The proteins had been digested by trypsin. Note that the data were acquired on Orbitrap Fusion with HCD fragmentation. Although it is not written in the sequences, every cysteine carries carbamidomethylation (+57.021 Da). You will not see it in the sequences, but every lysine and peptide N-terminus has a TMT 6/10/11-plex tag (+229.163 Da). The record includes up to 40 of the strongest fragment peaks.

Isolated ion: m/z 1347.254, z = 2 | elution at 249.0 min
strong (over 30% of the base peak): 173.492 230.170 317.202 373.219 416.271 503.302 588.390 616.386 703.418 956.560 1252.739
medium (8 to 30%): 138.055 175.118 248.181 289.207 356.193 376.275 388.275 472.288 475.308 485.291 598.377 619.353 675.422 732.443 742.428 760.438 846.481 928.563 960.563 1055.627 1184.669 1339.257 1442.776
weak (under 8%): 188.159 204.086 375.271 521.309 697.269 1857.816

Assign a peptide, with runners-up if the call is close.
SVSISGPVVEEQPPVLNIFVPTR (confidence 0.99)

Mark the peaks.
y1 175.118, y3 373.219, y4 472.288, y5 619.353, y6 732.443, y7 846.481, y11 1252.739, b1 317.202, b2 416.271, b3 503.302, b4 616.386, b5 703.418, b6 760.438, b8 956.560, b9 1055.627, b10 1184.669, y3-NH3 356.193, b3-H2O 485.291, b4-H2O 598.377, b6-H2O 742.428, a1 289.207, a2 388.275, a3 475.308, a4 588.390, a5 675.422, a8 928.563, int(PPVLN) 521.309, whole tag 230.170

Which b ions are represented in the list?
b1, b2, b3, b4, b5, b6, b8, b9 and b10.